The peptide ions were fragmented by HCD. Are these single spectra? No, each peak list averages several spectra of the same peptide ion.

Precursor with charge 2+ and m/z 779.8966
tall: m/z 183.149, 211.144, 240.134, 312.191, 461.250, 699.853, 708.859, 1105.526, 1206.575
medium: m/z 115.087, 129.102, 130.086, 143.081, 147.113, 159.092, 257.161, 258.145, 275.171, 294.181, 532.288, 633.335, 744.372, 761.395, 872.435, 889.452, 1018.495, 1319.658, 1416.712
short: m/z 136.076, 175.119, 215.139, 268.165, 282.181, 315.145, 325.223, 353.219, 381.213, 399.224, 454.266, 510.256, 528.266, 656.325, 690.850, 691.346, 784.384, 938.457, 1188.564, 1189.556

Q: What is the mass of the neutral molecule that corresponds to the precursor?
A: Applying (m/z − 1.00728) × 2 yields 1557.779 Da.

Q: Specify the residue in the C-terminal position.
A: It is lysine (K).

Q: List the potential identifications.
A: AAPLTSEQQTAWQK
Certainty: high, 99%

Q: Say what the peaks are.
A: a2+ at 115.087, y1-H2O+ at 129.102, y1-NH3+ at 130.086, b2+ at 143.081, y1+ at 147.113, imm W at 159.092, PL-CO internal at 183.149, PL internal at 211.144, LT internal at 215.139, b3+ at 240.134, y2-H2O+ at 257.161, y2-NH3+ at 258.145, y2+ at 275.171, APL internal at 282.181, PLT-H2O internal at 294.181, PLT internal at 312.191, WQ internal at 315.145, a4+ at 325.223, b4+ at 353.219, PLTS internal at 399.224, b5+ at 454.266, y3+ at 461.250, PLTSE internal at 528.266, y4+ at 532.288, y5+ at 633.335, PLTSEQ internal at 656.325, y12-H2O++ at 699.853, y12++ at 708.859, y13++ at 744.372, y6+ at 761.395, y7+ at 889.452, y8+ at 1018.495, y9+ at 1105.526, y10-H2O+ at 1188.564, y10-NH3+ at 1189.556, y10+ at 1206.575, y11+ at 1319.658, y12+ at 1416.712